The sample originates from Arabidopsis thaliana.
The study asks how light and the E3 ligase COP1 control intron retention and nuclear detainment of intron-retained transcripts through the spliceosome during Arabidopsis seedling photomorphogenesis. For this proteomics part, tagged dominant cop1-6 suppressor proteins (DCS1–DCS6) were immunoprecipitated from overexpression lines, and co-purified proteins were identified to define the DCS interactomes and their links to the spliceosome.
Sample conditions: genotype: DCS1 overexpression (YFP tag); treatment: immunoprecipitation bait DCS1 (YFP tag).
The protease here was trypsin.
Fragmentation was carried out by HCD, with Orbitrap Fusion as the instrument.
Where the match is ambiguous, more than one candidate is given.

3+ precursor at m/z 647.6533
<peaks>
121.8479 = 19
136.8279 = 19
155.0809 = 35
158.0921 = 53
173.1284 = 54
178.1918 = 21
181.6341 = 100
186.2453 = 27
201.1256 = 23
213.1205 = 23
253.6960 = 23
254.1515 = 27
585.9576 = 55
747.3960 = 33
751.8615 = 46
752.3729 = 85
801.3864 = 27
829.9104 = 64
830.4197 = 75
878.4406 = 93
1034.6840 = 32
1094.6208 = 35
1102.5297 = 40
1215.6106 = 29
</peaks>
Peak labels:
878.44 y8
830.42 y16 2+ isotope
829.91 y16 2+
585.96 y17 3+
158.09 a2
751.86 y14 2+
1102.53 y10
747.40 y7
1215.61 y11
254.15 int(PGV)
801.39 y15 2+
Likeliest peptide: NAPGVTADISHMDTSAVVR
Probability correct: 0.90
Next best: n/a
Precursor mass error: -2.1 ppm
Matched intensity: 52%
Bonds covered: 8 of 18
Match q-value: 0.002
Neutral mass: 1939.938 Da
Specificity: one end was not made by the enzyme
Residues whose order the peaks leave open: N1-A2, T6-D8, S10-H11, D13-R19